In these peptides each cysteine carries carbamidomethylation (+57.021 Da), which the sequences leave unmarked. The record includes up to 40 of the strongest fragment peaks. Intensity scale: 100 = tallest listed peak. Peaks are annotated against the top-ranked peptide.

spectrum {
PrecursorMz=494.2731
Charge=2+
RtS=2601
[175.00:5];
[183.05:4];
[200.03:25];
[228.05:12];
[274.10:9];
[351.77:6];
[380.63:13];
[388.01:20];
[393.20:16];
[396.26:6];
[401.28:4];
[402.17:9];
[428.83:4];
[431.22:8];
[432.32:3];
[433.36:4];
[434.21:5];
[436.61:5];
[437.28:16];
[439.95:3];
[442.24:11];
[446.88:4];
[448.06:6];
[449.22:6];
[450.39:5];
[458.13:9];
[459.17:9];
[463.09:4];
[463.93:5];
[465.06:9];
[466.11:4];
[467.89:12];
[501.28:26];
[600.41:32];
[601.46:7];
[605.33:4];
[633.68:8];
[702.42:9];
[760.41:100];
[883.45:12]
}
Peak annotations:
| m/z | ion |
|---|---|
| 175.00 | y1 |
| 274.10 | y2 |
| 501.28 | y4 |
| 600.41 | y5 |
| 760.41 | y6 |
| 380.63 | y6^2 |
| 437.28 | y7^2 |
| 228.05 | b2 |
| 388.01 | b3 |
| 200.03 | a2 |
| 601.46 | y5+i |
Possible peptides:
1) NLCVNLVR: about even, 50%
2) NLCVNIVR: about even, 50%

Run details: Species in the dataset: Mus musculus and Rattus norvegicus. The peptides come from proteins digested with trypsin. Fragment tolerance: 0.5 m/z.